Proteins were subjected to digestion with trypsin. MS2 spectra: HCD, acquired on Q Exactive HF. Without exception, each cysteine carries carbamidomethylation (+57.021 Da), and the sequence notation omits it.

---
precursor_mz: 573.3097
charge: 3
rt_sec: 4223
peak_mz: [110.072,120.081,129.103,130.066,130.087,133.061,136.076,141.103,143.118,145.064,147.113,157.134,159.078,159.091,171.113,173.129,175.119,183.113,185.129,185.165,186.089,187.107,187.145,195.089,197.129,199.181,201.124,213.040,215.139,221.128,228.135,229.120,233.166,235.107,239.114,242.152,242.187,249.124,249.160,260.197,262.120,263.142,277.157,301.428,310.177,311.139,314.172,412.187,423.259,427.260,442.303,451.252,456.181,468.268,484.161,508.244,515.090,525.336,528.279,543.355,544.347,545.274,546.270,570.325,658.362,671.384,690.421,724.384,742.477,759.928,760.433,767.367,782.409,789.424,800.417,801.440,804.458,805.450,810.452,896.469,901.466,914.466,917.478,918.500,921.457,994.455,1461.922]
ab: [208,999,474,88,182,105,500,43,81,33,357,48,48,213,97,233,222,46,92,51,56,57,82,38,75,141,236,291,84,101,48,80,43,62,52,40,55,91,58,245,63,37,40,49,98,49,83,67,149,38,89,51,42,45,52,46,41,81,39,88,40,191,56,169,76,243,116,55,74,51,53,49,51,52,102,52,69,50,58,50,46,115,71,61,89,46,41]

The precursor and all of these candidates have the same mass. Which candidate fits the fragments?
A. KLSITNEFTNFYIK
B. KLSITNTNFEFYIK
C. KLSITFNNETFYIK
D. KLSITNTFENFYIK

Choice C (KLSITFNNETFYIK). Count the b and y ions that match: 7 for A, 7 for B, 13 for C and 7 for D.

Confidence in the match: near certain, 99%
Peak assignments: 120.081 imm. F, 136.076 imm. Y, 129.103 y1-H2O, 147.113 y1, 260.197 y2, 671.384 y5, 201.124 internal LS, 173.129 internal LS-CO, 130.087 y1-NH3, 570.325 y4, 423.259 y3, 690.421 b6, 914.466 y7, 800.417 y6, 221.128 internal TF-CO, 249.124 internal TF, 442.303 b4, 543.355 b5, 215.139 internal IT, 187.145 internal IT-CO, 525.336 b5-H2O, 197.129 internal IT-H2O, 804.458 b7, 412.187 internal TFY, 262.120 internal FN, 918.500 b8, 242.187 b2, 782.409 y6-H2O, 896.469 y7-H2O, 311.139 internal FY, 901.466 b8-NH3, 183.113 internal LS-H2O, 277.157 y4-NH3^2+